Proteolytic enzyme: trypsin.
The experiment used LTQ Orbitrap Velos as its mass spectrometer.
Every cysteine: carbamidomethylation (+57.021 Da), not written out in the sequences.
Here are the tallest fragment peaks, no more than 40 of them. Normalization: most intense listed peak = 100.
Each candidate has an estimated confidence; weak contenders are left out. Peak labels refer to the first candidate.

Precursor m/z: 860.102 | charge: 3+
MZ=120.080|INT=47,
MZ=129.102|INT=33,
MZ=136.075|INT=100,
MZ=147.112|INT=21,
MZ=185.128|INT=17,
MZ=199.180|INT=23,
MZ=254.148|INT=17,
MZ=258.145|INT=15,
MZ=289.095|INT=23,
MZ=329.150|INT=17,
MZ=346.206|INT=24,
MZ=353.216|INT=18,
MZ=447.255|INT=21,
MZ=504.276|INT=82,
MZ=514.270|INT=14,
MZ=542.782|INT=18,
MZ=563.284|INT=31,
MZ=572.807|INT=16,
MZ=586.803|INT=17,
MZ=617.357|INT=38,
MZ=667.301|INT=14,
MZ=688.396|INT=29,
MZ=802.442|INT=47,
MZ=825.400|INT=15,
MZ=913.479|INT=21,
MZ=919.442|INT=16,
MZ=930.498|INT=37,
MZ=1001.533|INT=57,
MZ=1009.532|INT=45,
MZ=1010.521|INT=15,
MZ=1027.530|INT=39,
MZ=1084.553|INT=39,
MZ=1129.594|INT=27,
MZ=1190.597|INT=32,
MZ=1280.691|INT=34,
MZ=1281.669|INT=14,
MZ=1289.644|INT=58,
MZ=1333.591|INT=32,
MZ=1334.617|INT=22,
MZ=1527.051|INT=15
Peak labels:
* 129.10 = y1-H2O
* 136.08 = imm(Y)
* 147.11 = y1
* 185.13 = b2
* 254.15 = b3-H2O
* 258.15 = y2-NH3
* 289.10 = int(CQ)
* 346.21 = y3
* 353.22 = b4-H2O
* 447.26 = y4
* 504.28 = y5
* 514.27 = b11++
* 586.80 = b12-H2O++
* 617.36 = y6
* 688.40 = y7
* 802.44 = y8
* 913.48 = y9-NH3
* 930.50 = y9
* 1001.53 = y10
* 1009.53 = b11-H2O
* 1010.52 = b11-NH3
* 1027.53 = b11
* 1129.59 = y11
* 1190.60 = b12
* 1289.64 = prec++
Candidate sequences:
  IASVKPSDAGTYVCQAQNALGTAQK | 99%
Modifications: only the fixed ones; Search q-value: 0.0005; Precursor neutral mass: 2577.284 Da